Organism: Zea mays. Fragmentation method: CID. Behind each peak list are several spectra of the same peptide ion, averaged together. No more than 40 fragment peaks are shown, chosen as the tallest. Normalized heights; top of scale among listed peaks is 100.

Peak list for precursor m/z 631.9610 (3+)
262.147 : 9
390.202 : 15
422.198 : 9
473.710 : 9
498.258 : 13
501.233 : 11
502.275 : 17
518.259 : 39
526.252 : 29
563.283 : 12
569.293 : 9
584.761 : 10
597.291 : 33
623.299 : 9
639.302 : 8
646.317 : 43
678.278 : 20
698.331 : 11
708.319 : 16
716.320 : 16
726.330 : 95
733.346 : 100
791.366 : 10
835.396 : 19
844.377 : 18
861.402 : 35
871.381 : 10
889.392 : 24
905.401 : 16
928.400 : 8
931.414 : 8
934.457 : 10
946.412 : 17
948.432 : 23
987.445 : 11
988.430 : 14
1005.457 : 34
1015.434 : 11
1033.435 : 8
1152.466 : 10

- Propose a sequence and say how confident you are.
  1. SPAGGGVAEYGSQSQQQSR (99%)

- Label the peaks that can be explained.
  {"y6": 733.346, "b9": 726.330, "y5": 646.317, "y4": 518.259, "y7": 861.402, "y9": 1005.457, "b8": 597.291, "b7": 526.252, "b10": 889.392, "y8": 948.432, "y7-NH3": 844.377, "b11": 946.412, "y6-NH3": 716.320, "b9-H2O": 708.319, "y3": 390.202, "y9-NH3": 988.430, "a7": 498.258, "y4-NH3": 501.233, "a9": 698.331, "b12-H2O": 1015.434, "y9-H2O": 987.445, "y10 2+": 584.761, "b10-H2O": 871.381, "y2": 262.147, "a8": 569.293, "y7-H2O 2+": 422.198, "y8-NH3": 931.414, "b11-H2O": 928.400, "b12": 1033.435}

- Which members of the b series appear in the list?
  b7, b8, b9, b10, b11 and b12.

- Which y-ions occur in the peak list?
  y2, y3, y4, y5, y6, y7, y8, y9 and y10.